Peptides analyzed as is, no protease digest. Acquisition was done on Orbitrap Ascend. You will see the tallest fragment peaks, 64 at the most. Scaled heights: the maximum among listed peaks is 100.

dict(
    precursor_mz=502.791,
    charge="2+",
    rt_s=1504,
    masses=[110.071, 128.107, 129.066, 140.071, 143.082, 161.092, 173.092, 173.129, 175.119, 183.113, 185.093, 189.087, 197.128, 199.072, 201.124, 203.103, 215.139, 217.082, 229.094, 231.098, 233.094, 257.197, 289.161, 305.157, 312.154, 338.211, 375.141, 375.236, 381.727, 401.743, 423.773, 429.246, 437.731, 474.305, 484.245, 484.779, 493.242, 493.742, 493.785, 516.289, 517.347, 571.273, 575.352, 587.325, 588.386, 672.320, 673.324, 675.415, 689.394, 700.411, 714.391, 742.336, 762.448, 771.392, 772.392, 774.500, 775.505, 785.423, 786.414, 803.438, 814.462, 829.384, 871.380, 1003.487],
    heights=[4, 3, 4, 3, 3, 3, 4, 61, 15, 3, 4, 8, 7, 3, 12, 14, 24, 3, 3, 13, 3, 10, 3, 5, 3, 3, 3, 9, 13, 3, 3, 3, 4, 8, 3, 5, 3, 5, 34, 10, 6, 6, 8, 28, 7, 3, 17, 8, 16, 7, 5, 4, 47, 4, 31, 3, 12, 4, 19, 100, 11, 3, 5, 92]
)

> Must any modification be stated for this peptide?
No.

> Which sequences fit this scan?
EISSATKLR
Assignment confidence: 99%

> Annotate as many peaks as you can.
762.45 = y7 | 493.79 = prec-H2O²⁺ | 215.14 = a2 | 175.12 = y1 | 381.73 = y7²⁺ | 675.42 = y6 | 588.39 = y5 | 517.35 = y4 | 571.27 = b6-H2O | 312.15 = b3-H2O | 338.21 = y6²⁺

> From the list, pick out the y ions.
y1, y4, y5, y6 and y7.

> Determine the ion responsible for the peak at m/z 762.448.
What appears at m/z 762.448 is y7, namely the last 7 residues (SSATKLR), charge 1+.

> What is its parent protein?
Transcriptional regulator ATRX (ATRX, P46100), residues 382 to 390.